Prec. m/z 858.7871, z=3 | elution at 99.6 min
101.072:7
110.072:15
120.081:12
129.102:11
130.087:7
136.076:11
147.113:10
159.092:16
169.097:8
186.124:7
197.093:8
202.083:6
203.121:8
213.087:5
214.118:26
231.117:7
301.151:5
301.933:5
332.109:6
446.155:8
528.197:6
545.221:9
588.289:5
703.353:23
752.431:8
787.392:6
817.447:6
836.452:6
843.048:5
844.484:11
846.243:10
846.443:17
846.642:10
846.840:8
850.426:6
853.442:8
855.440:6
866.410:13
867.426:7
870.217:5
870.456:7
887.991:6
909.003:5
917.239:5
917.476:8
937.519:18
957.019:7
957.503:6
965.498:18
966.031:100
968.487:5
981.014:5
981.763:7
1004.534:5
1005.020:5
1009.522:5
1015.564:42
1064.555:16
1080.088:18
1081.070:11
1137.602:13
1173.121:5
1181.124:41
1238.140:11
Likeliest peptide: VNSDEVGGEALGRLLVVYPW[Oxidation]TQR
Probability correct: 55%
Other contenders: VNSDEVGGEALGRLLVVYP[Oxidation]WTQR 15%; another sequence or form 30%
Observed mass: 2573.339 Da
Matched peaks for the first candidate:
101.072:7 (Imm-Q)
110.072:15 (?)
120.081:12 (?)
129.102:11 (?)
130.087:7 (?)
136.076:11 (Imm-Y)
147.113:10 (?)
159.092:16 (Imm-W)
169.097:8 (?)
186.124:7 (a2)
197.093:8 (b2-NH3)
202.083:6 (NS internal)
203.121:8 (?)
213.087:5 (?)
214.118:26 (b2)
231.117:7 (?)
301.151:5 (b3)
301.933:5 (?)
332.109:6 (SDE internal)
446.155:8 (NSDE internal)
528.197:6 (b5-NH3)
545.221:9 (b5)
588.289:5 (y4-H2O)
703.353:23 (y5)
752.431:8 (y12++)
787.392:6 (?)
817.447:6 (?)
836.452:6 (?)
843.048:5 (?)
844.484:11 (y14++)
846.243:10 (?)
846.443:17 (b17-NH3++)
846.642:10 (?)
846.840:8 (?)
850.426:6 (?)
853.442:8 (?)
855.440:6 (?)
866.410:13 (y6)
867.426:7 (?)
870.217:5 (?)
870.456:7 (?)
887.991:6 (?)
909.003:5 (y15++)
917.239:5 (?)
917.476:8 (?)
937.519:18 (y16++)
957.019:7 (y17-H2O++)
957.503:6 (?)
965.498:18 (y7)
966.031:100 (y17++)
968.487:5 (?)
981.014:5 (?)
981.763:7 (?)
1004.534:5 (?)
1005.020:5 (?)
1009.522:5 (?)
1015.564:42 (y18++)
1064.555:16 (y8)
1080.088:18 (y19++)
1081.070:11 (?)
1137.602:13 (y20++)
1173.121:5 (?)
1181.124:41 (y21++)
1238.140:11 (y22++)

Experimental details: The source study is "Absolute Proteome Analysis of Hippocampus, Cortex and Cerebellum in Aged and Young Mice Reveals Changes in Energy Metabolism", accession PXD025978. Sample species: Mus musculus. The sample: strain: C57BL/10J; extract: SDS lysate, MED FASP LysC and trypsin digest. Proteolysis: trypsin. The measurements used Q Exactive HF as the mass spectrometer and HCD for fragmentation.